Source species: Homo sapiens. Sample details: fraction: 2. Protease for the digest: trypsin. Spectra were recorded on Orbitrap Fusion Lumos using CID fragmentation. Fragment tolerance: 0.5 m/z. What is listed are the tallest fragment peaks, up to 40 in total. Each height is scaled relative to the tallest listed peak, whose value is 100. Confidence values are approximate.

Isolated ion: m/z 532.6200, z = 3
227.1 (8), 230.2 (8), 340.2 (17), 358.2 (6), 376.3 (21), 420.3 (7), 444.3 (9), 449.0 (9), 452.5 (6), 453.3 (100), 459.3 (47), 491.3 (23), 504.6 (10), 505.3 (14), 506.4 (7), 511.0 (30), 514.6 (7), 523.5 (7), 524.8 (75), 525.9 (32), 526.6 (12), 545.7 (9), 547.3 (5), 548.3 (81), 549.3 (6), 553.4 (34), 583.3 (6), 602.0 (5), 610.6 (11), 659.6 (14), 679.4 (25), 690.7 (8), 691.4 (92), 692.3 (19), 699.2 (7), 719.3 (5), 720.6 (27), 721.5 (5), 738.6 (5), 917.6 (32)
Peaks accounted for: 340.2 is y4^2+, 376.3 is y1, 444.3 is y6-H2O^2+, 453.3 is y6^2+, 459.3 is b6^2+, 491.3 is y2, 506.4 is b2, 524.8 is b7^2+, 526.6 is p-H2O^3+, 545.7 is y8^2+, 548.3 is y3, 549.3 is y3 M+1, 553.4 is b8^2+, 602.0 is b9-H2O^2+, 610.6 is b9^2+, 679.4 is y4, 691.4 is b4, 692.3 is b4 M+1, 917.6 is b6
Likeliest peptide: (tmt)-YLGQPEMGDK(tmt) [near certain]
Molecular formula: C65[13C]8H116N14[15N]2O21S | Theoretical neutral mass: 1594.8431 Da | Cleavages seen: 6 of 9 | From protein: Mediator of RNA polymerase II transcription subunit 18 (MED18, Q9BUE0) | Location: 87-96 | Protein's organism: Homo sapiens | Residues whose order the peaks leave open: Y1-L2, G3-Q4, P5-E6